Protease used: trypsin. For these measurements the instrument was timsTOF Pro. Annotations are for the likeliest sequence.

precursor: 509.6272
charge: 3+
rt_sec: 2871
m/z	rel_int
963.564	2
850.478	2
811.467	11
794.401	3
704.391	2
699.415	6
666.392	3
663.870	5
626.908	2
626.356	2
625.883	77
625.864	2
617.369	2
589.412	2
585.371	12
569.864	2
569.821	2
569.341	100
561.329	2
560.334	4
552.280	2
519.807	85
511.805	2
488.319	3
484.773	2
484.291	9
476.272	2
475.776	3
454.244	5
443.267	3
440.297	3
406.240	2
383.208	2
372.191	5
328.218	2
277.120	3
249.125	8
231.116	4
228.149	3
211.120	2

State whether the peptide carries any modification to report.
Modifications to report: none.

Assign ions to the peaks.
488.32 = y4, 585.37 = y5 +P, 811.47 = y7 +PE, 406.24 = y7^2, 484.29 = y8^2 +R, 519.81 = y9^2 +A, 569.34 = y10^2 +V, 625.88 = y11^2 +L, 699.42 = y12^2 +F, 277.12 = b2 +EF, 475.78 = y8-NH3^2, 560.33 = y10-H2O^2, 617.37 = y11-NH3^2, 372.19 = b3-H2O, 249.13 = a2, 440.30 = int LVAR, 454.24 = int ARPE

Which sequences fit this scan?
EFLVARPEPSLLR
Confidence: almost certain, 99%

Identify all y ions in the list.
y4, y5, y7, y8, y9, y10, y11 and y12.

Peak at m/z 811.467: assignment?
At m/z 811.467 the ion is y7, which denotes the last 7 residues (PEPSLLR), charge 1+.

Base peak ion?
m/z 569.341 corresponds to y10^2, i.e. the last 10 residues (VARPEPSLLR), charge 2+.

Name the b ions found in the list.
b2.